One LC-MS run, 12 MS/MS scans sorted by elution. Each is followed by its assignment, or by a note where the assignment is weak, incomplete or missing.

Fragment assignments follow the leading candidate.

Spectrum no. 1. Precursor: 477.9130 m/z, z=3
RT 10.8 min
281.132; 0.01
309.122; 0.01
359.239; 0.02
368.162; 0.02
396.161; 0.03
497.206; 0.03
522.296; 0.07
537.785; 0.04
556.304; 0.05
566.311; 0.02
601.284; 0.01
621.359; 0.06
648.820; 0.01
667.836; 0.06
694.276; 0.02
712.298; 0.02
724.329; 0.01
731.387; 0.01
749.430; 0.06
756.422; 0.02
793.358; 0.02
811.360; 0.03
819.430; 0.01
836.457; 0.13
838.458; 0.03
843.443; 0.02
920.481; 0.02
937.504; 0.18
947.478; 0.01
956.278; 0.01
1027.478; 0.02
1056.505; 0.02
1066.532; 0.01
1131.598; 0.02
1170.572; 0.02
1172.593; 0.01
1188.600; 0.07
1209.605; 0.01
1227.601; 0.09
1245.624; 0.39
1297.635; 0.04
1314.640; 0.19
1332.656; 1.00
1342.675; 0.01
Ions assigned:
ion	m/z
y3 +AIR	359.239
y4 +Y	522.296
y5 +V	621.359
y6 +Q	749.430
y7 +S	836.457
y8 +T	937.504
y9++ +H	537.785
y10 +G	1131.598
y11 +G	1188.600
y12 +G	1245.624
y13 +S	1332.656
b9	811.360
y7-NH3	819.430
y8-NH3	920.481
y11-H2O	1170.572
y12-H2O	1227.601
y13-H2O	1314.640
b9-H2O	793.358
Best match: VSGGGHTSQVYAIR
Match confidence: very strong, 99%
Lower-ranked matches: none close
Elemental formula: C61H98N20O20; Source protein: 40S ribosomal protein S16 (PDIGIT_LOCUS13426, A0A9W4XW37); Precursor neutral mass: 1430.717 Da

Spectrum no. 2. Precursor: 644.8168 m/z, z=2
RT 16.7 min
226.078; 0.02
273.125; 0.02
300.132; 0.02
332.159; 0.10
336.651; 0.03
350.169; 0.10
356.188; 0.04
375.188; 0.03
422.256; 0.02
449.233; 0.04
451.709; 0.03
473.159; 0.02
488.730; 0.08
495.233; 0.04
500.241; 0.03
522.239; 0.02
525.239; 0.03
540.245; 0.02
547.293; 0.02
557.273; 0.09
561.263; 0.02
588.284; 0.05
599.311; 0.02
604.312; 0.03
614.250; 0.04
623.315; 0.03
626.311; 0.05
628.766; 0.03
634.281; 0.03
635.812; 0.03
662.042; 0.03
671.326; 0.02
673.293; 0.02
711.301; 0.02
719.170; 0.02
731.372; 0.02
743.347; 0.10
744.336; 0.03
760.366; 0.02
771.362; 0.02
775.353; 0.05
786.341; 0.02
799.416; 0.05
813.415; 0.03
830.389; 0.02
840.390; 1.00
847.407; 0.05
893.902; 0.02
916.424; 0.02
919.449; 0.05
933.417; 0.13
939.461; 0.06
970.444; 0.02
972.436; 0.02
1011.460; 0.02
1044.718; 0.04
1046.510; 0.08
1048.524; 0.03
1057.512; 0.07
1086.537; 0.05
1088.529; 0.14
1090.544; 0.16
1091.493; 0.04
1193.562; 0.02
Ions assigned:
ion	m/z
y5	557.273
y6++ +D	336.651
y7 +A	743.347
y8 +P	840.390
y9 +V	939.461
y10 +F	1086.537
b3 +TTF	350.169
b4 +V	449.233
b10	1057.512
y5-NH3	540.245
b3-H2O	332.159
b6-H2O	599.311
prec-H2O++	635.812
Best match: TTFVPADPNNGR
Match confidence: very strong, 99%
Lower-ranked matches: none close
Elemental formula: C55H85N17O19; Source protein: dipeptidyl-peptidase IV (PDIGIT_LOCUS2149, A0A9W4XEP5); Precursor neutral mass: 1287.619 Da

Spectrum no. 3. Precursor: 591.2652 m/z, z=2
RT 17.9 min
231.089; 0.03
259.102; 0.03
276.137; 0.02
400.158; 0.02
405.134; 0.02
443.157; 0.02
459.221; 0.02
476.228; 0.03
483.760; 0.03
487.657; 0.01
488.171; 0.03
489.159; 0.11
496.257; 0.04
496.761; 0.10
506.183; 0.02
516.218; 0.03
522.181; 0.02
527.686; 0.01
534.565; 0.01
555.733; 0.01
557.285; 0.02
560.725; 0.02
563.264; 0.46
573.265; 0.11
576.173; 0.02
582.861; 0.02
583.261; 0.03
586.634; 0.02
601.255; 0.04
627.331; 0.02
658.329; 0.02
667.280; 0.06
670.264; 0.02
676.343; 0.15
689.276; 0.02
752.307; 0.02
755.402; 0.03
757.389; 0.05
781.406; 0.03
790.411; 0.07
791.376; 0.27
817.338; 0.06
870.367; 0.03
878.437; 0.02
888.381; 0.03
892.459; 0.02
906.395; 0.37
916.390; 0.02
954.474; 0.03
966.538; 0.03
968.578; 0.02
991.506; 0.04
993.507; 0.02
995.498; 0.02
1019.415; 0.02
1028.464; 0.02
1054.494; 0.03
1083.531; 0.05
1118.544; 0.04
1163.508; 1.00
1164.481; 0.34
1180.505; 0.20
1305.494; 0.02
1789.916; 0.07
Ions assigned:
ion	m/z
y4	476.228
y5 +S	563.264
y6 +L	676.343
y7 +D	791.376
b2 +QF	276.137
b4 +DD	506.183
b8	906.395
y6-H2O	658.329
b2-NH3	259.102
b4-H2O	488.171
b4-NH3	489.159
b5-H2O	601.255
b6-NH3	689.276
b7-H2O	817.338
b8-H2O	888.381
Best match: QFDDLSEAEK
Match confidence: very strong, 99%
Lower-ranked matches: none close
Elemental formula: C50H76N12O21; Source protein: Calcium-transporting ATPase (PDIGIT_LOCUS15074, A0A9W4UU39); Precursor neutral mass: 1180.516 Da

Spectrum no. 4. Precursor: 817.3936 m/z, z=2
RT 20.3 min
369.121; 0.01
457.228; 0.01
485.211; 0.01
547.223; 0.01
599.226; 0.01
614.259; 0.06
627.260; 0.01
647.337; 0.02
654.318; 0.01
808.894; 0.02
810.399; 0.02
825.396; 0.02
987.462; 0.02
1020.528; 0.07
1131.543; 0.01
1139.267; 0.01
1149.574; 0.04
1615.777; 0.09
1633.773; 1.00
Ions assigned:
ion	m/z
y6	647.337
y7 +Y	810.399
y9 +PL	1020.528
y10 +E	1149.574
b4	485.211
b5 +E	614.259
b8 +PLY	987.462
b3-NH3	369.121
prec-NH3++	808.894
Best match: C[+57.0215]PQVEPLYPSQSTK
Match confidence: strong, 90%
Lower-ranked matches: none close
Elemental formula: C71H112N18O24S; Source protein: Peptidase M20 dimerisation domain-containing protein (PDIGIT_LOCUS3842, A0A9W4U9T8); Precursor neutral mass: 1632.773 Da

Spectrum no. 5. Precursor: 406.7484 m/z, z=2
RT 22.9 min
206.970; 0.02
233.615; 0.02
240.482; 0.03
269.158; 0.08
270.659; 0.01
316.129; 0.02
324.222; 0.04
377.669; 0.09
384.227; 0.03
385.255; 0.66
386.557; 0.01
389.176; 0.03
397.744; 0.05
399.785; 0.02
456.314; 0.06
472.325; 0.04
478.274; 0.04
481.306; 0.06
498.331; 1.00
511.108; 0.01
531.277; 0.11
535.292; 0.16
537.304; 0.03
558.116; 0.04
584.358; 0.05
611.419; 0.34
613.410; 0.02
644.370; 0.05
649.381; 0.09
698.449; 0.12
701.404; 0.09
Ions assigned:
ion	m/z
y3 +PLR	385.255
y4 +I	498.331
y5 +I	611.419
y6 +S	698.449
y4-NH3	481.306
prec-H2O++	397.744
Best match: GGSIIPLR
Match confidence: very strong, 98%
Lower-ranked matches: none close
Elemental formula: C36H65N11O10; Source protein: Alpha-glucosidase (PDIGIT_LOCUS14436, A0A9W4XZ35); Precursor neutral mass: 811.482 Da

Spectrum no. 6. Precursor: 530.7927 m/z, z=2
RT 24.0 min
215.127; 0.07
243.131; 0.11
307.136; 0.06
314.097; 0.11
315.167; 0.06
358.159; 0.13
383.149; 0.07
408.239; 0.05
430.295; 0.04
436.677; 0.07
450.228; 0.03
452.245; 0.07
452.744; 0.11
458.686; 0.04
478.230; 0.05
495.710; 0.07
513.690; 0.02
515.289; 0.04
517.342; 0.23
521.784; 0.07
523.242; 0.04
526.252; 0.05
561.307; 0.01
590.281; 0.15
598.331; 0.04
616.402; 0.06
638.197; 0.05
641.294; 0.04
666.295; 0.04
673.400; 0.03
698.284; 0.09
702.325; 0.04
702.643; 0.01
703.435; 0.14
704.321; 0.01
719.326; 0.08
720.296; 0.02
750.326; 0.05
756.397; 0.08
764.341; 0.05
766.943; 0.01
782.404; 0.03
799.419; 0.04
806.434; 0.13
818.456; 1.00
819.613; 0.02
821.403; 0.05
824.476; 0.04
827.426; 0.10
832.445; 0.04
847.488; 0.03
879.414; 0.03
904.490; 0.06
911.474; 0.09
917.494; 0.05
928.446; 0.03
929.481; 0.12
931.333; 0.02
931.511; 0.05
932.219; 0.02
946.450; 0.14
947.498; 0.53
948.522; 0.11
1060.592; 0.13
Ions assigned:
ion	m/z
y4	430.295
y5 +S	517.342
y6 +V	616.402
y7 +S	703.435
y8 +D	818.456
y9 +E	947.498
b2 +LE	243.131
b3 +D	358.159
y9-H2O	929.481
b5-H2O	526.252
prec-H2O++	521.784
Best match: LEDSVSGIIK
Match confidence: very strong, 99%
Lower-ranked matches: none close
Elemental formula: C46H81N11O17; Source protein: Uncharacterized protein (PDIGIT_LOCUS3261, A0A9W4U9N7); Precursor neutral mass: 1059.571 Da

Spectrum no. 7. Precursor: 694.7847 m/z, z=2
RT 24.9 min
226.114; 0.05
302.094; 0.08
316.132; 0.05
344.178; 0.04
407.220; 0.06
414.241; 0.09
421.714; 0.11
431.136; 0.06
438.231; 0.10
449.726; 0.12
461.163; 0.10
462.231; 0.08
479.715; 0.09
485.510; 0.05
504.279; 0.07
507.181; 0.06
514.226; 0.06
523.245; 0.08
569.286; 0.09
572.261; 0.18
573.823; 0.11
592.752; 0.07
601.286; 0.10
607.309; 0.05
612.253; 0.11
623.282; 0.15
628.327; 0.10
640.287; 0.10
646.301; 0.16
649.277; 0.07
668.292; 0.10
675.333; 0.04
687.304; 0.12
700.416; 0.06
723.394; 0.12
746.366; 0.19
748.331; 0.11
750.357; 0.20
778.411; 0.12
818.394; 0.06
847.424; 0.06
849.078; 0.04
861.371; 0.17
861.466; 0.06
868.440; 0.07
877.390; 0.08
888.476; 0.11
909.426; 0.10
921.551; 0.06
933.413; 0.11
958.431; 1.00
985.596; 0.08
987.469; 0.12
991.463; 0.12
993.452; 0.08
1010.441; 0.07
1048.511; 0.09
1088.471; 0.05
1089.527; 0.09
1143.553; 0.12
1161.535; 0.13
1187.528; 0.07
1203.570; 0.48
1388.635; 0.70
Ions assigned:
ion	m/z
y7	861.371
y8 +P	958.431
y8++	479.715
b3 +DDA	302.094
b4 +E	431.136
Best match: DDAEPDPEDVMR
Match confidence: strong, 90%
Lower-ranked matches: none close
Elemental formula: C55H85N15O25S; Source protein: Zn(2)-C6 fungal-type domain-containing protein (PDIGIT_LOCUS5633, A0A9W4UCS4); Precursor neutral mass: 1387.555 Da

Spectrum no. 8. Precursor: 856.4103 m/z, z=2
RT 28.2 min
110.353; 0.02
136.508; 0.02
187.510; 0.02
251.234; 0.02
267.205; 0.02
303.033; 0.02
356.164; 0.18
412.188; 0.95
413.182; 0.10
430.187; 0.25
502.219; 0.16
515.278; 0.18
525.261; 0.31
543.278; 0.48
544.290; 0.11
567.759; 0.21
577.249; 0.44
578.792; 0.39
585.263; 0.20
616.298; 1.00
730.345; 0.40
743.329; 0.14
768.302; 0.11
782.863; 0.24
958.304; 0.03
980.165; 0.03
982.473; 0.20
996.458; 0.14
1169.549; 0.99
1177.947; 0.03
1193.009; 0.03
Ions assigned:
ion	m/z
y6	616.298
y7 +N	730.345
y11	1169.549
b5	430.187
b6 +I	543.278
b10	982.473
y5-NH3	502.219
b5-H2O	412.188
b6-H2O	525.261
a6	515.278
Best match: [+42.0106]-ASATGIPENVNPTAGDR
Match confidence: strong, 90%
Lower-ranked matches: none close
Elemental formula: C70H114N22O28; Source protein: Cytochrome b561 domain-containing protein (PDIGIT_LOCUS7628, A0A9W4XVI2); Precursor neutral mass: 1710.806 Da

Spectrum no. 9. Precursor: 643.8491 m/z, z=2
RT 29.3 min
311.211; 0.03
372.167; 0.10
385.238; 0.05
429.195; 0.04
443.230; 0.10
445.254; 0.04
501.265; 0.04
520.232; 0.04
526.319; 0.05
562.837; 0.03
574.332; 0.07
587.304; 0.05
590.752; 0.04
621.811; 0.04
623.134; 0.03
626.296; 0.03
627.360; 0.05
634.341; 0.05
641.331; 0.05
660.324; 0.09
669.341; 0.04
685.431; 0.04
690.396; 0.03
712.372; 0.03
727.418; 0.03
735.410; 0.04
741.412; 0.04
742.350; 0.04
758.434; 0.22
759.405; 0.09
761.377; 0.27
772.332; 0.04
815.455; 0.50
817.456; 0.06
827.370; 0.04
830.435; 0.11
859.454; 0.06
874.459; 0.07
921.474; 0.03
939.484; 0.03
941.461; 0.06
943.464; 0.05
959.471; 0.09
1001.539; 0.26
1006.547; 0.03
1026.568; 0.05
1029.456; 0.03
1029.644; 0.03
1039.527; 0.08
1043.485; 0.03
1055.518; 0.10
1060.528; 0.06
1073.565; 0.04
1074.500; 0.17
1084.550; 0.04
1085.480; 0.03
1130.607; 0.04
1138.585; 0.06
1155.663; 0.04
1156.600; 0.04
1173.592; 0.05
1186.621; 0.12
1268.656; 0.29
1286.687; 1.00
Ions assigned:
ion	m/z
y6	660.324
y7 +T	761.377
y8 +I	874.459
y11 +DAL	1173.592
y11++	587.304
b5	526.319
b6 +T	627.360
y11-NH3	1156.600
prec	1286.687
Best match: LDALITGEGELR
Match confidence: strong, 90%
Lower-ranked matches: none close
Elemental formula: C55H95N15O20; Source protein: 5-formyltetrahydrofolate cyclo-ligase (PDIGIT_LOCUS10301, A0A9W4XX73); Precursor neutral mass: 1285.684 Da

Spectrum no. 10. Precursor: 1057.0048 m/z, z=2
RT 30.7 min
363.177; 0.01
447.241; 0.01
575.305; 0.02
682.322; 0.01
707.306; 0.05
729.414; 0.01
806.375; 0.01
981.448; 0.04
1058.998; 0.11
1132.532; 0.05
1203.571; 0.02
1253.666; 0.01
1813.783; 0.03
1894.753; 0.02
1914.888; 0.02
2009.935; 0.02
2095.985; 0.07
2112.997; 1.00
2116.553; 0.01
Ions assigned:
ion	m/z
y3 +GMR	363.177
y6 +SQE	707.306
y7 +V	806.375
y10 +PQT	1132.532
y11 +A	1203.571
y16	1813.783
b5	575.305
b9	981.448
Best match: LSVFQGYDAPQTVSQEGMR
Match confidence: strong, 90%
Lower-ranked matches: none close
Elemental formula: C91H141N25O31S; Source protein: Presequence protease, mitochondrial (PDIGIT_LOCUS15026, A0A9W4XX29); Precursor neutral mass: 2111.995 Da

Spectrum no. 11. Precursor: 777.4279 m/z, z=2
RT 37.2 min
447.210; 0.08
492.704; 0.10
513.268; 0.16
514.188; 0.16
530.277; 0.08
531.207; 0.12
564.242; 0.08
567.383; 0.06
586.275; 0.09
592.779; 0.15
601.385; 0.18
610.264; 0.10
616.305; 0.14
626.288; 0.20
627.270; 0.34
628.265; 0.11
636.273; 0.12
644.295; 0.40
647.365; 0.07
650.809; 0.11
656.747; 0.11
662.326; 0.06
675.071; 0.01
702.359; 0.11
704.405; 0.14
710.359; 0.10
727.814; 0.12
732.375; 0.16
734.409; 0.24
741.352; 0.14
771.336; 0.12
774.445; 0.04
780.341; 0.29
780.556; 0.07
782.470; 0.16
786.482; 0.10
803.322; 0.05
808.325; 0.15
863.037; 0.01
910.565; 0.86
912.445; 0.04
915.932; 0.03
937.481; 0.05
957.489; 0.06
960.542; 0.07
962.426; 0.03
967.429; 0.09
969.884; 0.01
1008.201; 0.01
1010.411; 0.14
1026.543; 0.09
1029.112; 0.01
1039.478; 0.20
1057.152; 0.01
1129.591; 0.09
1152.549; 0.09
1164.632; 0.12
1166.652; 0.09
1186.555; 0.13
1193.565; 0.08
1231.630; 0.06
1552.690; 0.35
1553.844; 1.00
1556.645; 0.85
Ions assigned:
ion	m/z
y10	910.565
b7	531.207
b8 +I	644.295
b9 +P	741.352
b7-NH3	514.188
b8-H2O	626.288
b8-NH3	627.270
a8	616.305
Best match: SGGGASNIPIVGGLLGGK
Match confidence: weak, 60%
Lower-ranked matches: anything else (weak, 40%)
Precursor neutral mass: 1552.841 Da

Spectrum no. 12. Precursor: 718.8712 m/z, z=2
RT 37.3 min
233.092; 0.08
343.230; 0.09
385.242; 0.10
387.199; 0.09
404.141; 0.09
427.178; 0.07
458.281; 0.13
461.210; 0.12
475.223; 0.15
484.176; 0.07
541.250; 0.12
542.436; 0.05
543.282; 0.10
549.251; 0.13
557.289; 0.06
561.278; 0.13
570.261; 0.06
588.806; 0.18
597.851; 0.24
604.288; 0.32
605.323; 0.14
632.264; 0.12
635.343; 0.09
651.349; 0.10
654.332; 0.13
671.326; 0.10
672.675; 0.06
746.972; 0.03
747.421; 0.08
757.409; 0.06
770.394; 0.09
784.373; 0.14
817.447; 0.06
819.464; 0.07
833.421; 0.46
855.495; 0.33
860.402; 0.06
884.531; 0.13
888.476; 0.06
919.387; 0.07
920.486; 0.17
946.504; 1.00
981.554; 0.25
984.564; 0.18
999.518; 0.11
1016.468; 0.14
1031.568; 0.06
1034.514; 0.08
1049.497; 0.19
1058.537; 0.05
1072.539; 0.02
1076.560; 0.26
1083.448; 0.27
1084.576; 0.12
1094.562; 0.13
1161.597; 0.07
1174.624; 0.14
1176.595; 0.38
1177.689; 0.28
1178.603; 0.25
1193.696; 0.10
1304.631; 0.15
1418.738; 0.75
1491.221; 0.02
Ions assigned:
ion	m/z
y7	833.421
y8 +L	946.504
y10 +TE	1176.595
y10++	588.806
b10	1161.597
Best match: LFTELLDSELEK
Match confidence: strong, 90%
Lower-ranked matches: none close
Elemental formula: C65H105N13O23; Source protein: SPX domain-containing protein (PDIGIT_LOCUS1451, A0A9W4U1T8); Precursor neutral mass: 1435.728 Da

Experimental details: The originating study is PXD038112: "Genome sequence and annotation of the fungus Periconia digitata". Origin (species): Periconia digitata. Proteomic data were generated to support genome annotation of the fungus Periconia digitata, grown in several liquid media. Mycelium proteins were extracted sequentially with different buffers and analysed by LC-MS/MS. enzyme=trypsin. Data acquired on timsTOF Pro.